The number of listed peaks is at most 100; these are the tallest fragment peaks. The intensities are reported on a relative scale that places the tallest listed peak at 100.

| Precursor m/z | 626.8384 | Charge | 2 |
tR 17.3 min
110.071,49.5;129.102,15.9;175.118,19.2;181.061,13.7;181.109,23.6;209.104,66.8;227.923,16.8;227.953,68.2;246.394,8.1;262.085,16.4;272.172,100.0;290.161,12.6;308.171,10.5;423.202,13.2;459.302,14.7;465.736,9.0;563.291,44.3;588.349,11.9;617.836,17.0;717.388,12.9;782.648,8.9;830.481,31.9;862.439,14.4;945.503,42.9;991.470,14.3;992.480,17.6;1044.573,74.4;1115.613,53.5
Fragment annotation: 175.118 = y1 +R, 459.302 = y4 +KGV, 588.349 = y5 +E, 717.388 = y6 +E, 830.481 = y7 +I, 945.503 = y8 +D, 1044.573 = y9 +V, 1115.613 = y10 +A, 209.104 = b2 +HA, 308.171 = b3 +V, 423.202 = b4 +D, 290.161 = b3-H2O, 181.109 = a2, 617.836 = precursor-H2O++, 110.071 = H immonium
First choice: HAVDIEEKGVR (almost certain, 99%)
Mods: none
Chemical formula: C53H89N17O18
Mass error: +4.1 ppm
Explained intensity: 57%
Neutral mass: 1251.662 Da

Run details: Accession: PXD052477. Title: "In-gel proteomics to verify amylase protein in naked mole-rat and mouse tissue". The study's record names Mus musculus and Heterocephalus glaber. Experimental condition: extract: in-gel tryptic digest. Digest: trypsin. Acquisition: HCD on Orbitrap Exploris 480.